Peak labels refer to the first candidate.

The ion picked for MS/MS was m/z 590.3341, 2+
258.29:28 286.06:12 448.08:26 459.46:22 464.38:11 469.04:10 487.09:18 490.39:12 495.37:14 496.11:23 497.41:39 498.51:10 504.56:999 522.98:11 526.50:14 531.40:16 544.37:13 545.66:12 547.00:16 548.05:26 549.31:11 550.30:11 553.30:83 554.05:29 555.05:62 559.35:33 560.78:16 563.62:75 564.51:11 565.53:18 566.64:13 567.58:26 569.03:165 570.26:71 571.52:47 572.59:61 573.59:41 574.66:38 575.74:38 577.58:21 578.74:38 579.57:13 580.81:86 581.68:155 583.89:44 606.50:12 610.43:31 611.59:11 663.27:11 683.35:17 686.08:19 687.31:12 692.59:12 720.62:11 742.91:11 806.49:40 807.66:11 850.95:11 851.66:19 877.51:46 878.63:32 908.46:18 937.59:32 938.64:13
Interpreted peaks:
y5 497.41
y6 +L 610.43
y10++ 504.56
y8-NH3 806.49
y9-NH3 877.51
b5-NH3 553.30
a2 258.29
parent-H2O++ 581.68
y5 13C 498.51
y6 13C 611.59
y8-NH3 13C 807.66
y9-NH3 13C 878.63
Assignment: [Carbamidomethyl]-DLAGRLPAGPR (confidence 0.75); D[Carbamidomethyl]LAGRLPAGPR (confidence 0.15)
From protein: Prohibitin-2 (Phb2, O35129)
Residues: 7-17

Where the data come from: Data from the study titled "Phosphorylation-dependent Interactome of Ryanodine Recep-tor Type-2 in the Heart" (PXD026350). The sample was sourced from Mus musculus. Conditions of this sample: material: heart ventricle lysate; treatment: no antibody (beads only). The peptides result from digestion with trypsin. Setup: LTQ Orbitrap Discovery, CID. The fragment scans are low resolution (about ±0.5 m/z).